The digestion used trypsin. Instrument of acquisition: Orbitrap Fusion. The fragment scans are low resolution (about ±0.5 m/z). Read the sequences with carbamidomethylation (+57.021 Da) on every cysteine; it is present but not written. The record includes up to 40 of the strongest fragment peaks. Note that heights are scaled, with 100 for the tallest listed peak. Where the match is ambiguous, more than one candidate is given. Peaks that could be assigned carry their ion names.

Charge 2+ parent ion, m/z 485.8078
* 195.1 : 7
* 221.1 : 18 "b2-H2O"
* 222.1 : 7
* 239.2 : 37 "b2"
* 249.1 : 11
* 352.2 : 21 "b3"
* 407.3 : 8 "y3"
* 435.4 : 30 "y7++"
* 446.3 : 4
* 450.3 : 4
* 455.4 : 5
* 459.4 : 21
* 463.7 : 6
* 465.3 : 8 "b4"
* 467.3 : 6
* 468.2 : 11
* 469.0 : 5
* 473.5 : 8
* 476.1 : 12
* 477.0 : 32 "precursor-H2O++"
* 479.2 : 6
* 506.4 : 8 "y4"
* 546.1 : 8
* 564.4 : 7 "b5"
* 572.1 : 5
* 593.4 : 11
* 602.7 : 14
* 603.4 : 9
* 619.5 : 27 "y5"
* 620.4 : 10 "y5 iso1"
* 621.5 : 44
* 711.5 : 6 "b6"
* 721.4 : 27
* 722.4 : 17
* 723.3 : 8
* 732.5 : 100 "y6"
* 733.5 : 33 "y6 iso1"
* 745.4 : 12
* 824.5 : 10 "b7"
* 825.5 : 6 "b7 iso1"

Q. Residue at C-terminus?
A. K, lysine.

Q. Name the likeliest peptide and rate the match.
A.
#1 THLLVFLK	almost certain, 99%

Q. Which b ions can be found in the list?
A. b2, b3, b4, b5, b6 and b7.

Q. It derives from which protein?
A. Uncharacterized protein (KP509_32G017100, A0A8T2QS01), residues 218 to 225.

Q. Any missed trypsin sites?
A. None.